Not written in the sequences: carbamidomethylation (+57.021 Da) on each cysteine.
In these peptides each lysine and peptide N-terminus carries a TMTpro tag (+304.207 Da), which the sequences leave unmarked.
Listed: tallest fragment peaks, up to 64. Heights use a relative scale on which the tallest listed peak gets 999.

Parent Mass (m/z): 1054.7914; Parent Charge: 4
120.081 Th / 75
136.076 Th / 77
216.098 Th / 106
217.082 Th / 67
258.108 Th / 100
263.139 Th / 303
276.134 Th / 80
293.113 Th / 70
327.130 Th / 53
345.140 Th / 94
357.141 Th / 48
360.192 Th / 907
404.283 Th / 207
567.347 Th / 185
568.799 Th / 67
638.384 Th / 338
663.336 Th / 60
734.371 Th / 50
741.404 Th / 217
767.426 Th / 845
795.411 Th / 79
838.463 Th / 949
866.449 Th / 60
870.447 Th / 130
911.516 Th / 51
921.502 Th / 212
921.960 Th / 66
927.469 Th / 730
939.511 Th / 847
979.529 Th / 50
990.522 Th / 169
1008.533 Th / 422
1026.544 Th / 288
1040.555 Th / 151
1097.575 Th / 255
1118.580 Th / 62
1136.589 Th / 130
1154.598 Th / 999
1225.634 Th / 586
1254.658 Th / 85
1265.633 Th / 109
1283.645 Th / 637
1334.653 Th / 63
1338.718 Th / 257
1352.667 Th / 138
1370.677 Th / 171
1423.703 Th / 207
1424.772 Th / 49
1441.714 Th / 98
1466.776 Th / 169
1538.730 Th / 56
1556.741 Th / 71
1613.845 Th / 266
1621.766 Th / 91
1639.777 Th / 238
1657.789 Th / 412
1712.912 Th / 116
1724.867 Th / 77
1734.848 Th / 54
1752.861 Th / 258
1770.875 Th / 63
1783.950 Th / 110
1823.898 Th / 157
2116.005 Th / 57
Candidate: VYAEATSQESADTLAYEVSLAVFQLAGGIGERPQPPF, probability 99%
Formula: C184[13C]7H292N44[15N]2O61
Mass error: +0.7 ppm
Share of listed intensity explained: 93%
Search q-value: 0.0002
Protein: Phosphoacetylglucosamine mutase (Pgm3, A0A9K3Y705)
Species: Rattus norvegicus
Annotated peaks:
120.081 Th / 75 = immonium F
136.076 Th / 77 = immonium Y
216.098 Th / 106 = int. SQ
217.082 Th / 67 = int. ES
258.108 Th / 100 = int. QE
263.139 Th / 303 = y2
276.134 Th / 80 = int. FQ
293.113 Th / 70 = int. YE
327.130 Th / 53 = int. SQE-H2O
345.140 Th / 94 = int. SQE
357.141 Th / 48 = unassigned
360.192 Th / 907 = y3
404.283 Th / 207 = b1
567.347 Th / 185 = b2
568.799 Th / 67 = y11-H2O++
638.384 Th / 338 = b3
663.336 Th / 60 = unassigned
734.371 Th / 50 = unassigned
741.404 Th / 217 = y6
767.426 Th / 845 = b4
795.411 Th / 79 = unassigned
838.463 Th / 949 = b5
866.449 Th / 60 = unassigned
870.447 Th / 130 = y7
911.516 Th / 51 = a6
921.502 Th / 212 = b6-H2O
921.960 Th / 66 = unassigned
927.469 Th / 730 = y8
939.511 Th / 847 = b6
979.529 Th / 50 = unassigned
990.522 Th / 169 = unassigned
1008.533 Th / 422 = b7-H2O
1026.544 Th / 288 = b7
1040.555 Th / 151 = y9
1097.575 Th / 255 = y10
1118.580 Th / 62 = unassigned
1136.589 Th / 130 = b8-H2O
1154.598 Th / 999 = b8
1225.634 Th / 586 = y12
1254.658 Th / 85 = unassigned
1265.633 Th / 109 = b9-H2O
1283.645 Th / 637 = b9
1334.653 Th / 63 = unassigned
1338.718 Th / 257 = y13
1352.667 Th / 138 = b10-H2O
1370.677 Th / 171 = b10
1423.703 Th / 207 = b11-H2O
1424.772 Th / 49 = unassigned
1441.714 Th / 98 = b11
1466.776 Th / 169 = y14
1538.730 Th / 56 = b12-H2O
1556.741 Th / 71 = b12
1613.845 Th / 266 = y15
1621.766 Th / 91 = unassigned
1639.777 Th / 238 = b13-H2O
1657.789 Th / 412 = b13
1712.912 Th / 116 = y16
1724.867 Th / 77 = unassigned
1734.848 Th / 54 = unassigned
1752.861 Th / 258 = b14-H2O
1770.875 Th / 63 = b14
1783.950 Th / 110 = y17
1823.898 Th / 157 = b15-H2O
2116.005 Th / 57 = b17-H2O

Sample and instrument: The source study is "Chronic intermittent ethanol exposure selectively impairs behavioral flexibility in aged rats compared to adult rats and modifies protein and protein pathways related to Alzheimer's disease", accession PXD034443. Source organism: Rattus norvegicus. Conditions of this sample: material: hippocampus; time: aged (70 weeks old at start); tmt mix: ethanol gavage and water gavage rats; fraction: 7. Digested with trypsin. Measurements were performed with Q Exactive HF as the instrument.